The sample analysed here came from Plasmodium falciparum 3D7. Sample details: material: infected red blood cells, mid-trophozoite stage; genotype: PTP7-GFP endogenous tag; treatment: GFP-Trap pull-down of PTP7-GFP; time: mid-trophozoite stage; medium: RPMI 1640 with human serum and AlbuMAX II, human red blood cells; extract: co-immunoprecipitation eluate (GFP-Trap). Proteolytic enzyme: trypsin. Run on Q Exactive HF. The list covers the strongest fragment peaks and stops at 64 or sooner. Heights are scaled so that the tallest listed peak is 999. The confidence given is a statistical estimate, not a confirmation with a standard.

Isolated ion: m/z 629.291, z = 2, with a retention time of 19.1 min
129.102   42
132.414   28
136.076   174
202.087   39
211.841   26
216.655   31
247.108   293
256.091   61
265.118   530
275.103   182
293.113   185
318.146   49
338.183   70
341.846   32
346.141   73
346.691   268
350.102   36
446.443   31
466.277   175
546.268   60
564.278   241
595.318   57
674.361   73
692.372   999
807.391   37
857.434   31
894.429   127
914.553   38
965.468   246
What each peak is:
129.10: y1-H2O
136.08: imm(Y)
265.12: a2
275.10: b2-H2O
293.11: b2
346.14: b3-H2O
346.69: y5²⁺
466.28: y3
546.27: internal-PEYR
595.32: y4
674.36: y5-H2O
692.37: y5
807.39: y6
894.43: y7
965.47: y8
Proposed sequence: EYASDPEYRK, probability 99%
PTMs: none | Chemical formula: C55H80N14O20 | Theoretical neutral mass: 1256.5673 Da | Share of listed intensity explained: 76% | Bonds covered: 6 of 9 | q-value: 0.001 | Source protein: Glycophorin-binding protein 130 (GBP130, Q8I6U8) | Protein's organism: Plasmodium falciparum | Precursor neutral mass: 1256.567 Da | Order not fixed by the main ion series: E1-Y2, Y8-K10